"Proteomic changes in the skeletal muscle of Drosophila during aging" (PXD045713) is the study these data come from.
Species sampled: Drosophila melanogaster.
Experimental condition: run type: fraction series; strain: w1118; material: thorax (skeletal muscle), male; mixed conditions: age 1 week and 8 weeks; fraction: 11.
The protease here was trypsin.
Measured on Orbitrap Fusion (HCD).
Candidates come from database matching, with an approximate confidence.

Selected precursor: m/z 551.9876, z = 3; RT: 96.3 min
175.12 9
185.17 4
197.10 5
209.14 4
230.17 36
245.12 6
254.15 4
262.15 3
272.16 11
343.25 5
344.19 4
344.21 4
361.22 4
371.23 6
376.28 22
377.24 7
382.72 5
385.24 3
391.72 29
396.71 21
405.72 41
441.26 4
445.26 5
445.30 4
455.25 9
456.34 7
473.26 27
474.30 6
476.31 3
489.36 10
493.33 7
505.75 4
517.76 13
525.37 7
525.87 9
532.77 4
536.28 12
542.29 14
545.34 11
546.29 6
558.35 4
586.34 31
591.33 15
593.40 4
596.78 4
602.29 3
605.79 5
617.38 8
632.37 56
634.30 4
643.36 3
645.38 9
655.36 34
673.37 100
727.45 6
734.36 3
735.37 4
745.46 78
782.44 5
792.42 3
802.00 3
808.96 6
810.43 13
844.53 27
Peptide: [+229.1629]-NELSHVISALVSR
Assignment confidence: firm, 99%
Chemical formula: C69[13C]4H125N20[15N]O22
Calculated mass: 1652.9413 Da
Mass error: -0.2 ppm
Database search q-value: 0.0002
Source protein: Protein transport protein Sec31A (Sec31, A0A0B4LEZ1)
Species: Drosophila melanogaster
Precursor neutral mass: 1652.941 Da
Order taken from the database: none
Peaks accounted for:
673.37: b4
745.46: y7
632.37: y6
405.72: b5(2+)
230.17: whole tag
655.36: b4-18
586.34: b3
473.26: b2
844.53: y8
396.71: b5-18(2+)
810.43: b5
545.34: y5
272.16: internal ISA
175.12: y1
645.38: a4
455.25: b6(2+)
371.23: internal VISA
245.12: y2-17
474.30: y4
727.45: y7-18
782.44: a5
445.26: a2
344.21: b1
254.15: internal ISA-18
344.19: y3-17
558.35: a3
361.22: y3
385.24: internal ISAL
792.42: b5-18
262.15: y2